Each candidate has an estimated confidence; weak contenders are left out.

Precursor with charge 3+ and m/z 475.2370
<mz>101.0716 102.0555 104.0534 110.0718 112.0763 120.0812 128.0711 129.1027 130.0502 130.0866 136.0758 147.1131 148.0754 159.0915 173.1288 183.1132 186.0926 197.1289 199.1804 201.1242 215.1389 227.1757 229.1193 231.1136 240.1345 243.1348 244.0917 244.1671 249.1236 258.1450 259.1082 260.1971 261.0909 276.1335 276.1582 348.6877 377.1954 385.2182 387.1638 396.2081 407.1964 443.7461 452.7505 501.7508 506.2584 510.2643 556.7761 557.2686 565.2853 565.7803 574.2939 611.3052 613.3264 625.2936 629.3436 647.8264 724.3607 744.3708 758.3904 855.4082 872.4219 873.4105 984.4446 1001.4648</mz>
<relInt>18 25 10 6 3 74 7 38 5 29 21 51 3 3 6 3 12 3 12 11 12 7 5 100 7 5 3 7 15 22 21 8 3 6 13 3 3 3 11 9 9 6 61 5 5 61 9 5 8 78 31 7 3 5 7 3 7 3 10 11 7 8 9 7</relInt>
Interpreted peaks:
y1	147.11
y2	276.16
y3	407.20
y6^2	396.21
y7^2	452.75
y8^2	510.26
y9^2	574.29
y10^2	647.83
y1-H2O	129.10
y1-NH3	130.09
y2-H2O	258.15
y7-H2O^2	443.75
y8-NH3^2	501.75
y9-H2O^2	565.29
y9-NH3^2	565.78
b2-H2O	259.11
b3-H2O	387.16
a1	102.06
a2	249.12
internal DL-CO	201.12
internal DL	229.12
internal QD	244.09
internal ME	261.09
internal FQ	276.13
internal DLR	385.22
immonium Q	101.07
immonium M	104.05
immonium F	120.08
Putative IDs:
1. EFQDLREVMEK [99%]
Calculated monoisotopic mass: 1422.6813 Da
Precursor mass error: +5.5 ppm
Bonds covered: 8 of 10
Protein's organism: Homo sapiens
Precursor neutral mass: 1422.689 Da
Order not shown by the fragments: R6-V8

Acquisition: Biological source: Homo sapiens. Proteins were cut into peptides with trypsin. Ions fragmented via HCD.